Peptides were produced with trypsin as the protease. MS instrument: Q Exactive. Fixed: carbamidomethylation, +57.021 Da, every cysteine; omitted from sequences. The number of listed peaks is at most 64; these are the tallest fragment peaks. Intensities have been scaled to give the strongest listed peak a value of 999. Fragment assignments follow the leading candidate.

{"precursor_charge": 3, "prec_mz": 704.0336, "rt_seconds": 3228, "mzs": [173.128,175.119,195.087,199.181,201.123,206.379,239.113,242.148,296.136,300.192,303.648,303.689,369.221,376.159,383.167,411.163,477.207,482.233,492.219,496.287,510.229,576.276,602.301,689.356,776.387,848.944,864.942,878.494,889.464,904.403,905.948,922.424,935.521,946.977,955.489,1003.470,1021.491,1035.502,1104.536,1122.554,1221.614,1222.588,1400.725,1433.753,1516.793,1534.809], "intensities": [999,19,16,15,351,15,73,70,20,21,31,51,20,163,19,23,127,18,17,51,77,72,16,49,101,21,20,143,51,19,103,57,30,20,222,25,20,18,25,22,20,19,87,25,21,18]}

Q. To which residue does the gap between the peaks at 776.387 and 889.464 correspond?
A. It works out to 113.077, which fits leucine or isoleucine (L/I) (residue mass 113.084).

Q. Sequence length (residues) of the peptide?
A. The peptide has 20 residues.

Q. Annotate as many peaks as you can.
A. y3 +HGY = 376.159 | y4 +T = 477.207 | y5 +V = 576.276 | y6 +L = 689.356 | y7 +S = 776.387 | y8 +L = 889.464 | y13 = 1400.725 | y17^2 = 905.948 | y18^2 +V = 955.489 | b2 +SI = 201.123 | b3 +V = 300.192 | b9 = 922.424 | b10 +L = 1035.502 | b11 +S = 1122.554 | b12 +V = 1221.614 | b15 +LSL = 1534.809 | b9-H2O = 904.403 | b11-H2O = 1104.536 | b12-H2O^2 = 602.301 | b15-H2O = 1516.793 | a2 = 173.128 | int. HG = 195.087 | int. TH = 239.113 | int. GTH = 296.136 | int. DGTH = 411.163

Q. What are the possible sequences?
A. {"SIVDGTHPDLSVLSLVTHGY": "99%"}

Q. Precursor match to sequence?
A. The mass error is +2.2 ppm, as the calculated m/z is 704.0320.

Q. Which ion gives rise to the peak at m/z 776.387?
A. m/z: 776.387 | Ion: y7 | Description: the last 7 residues (SLVTHGY), charge 1+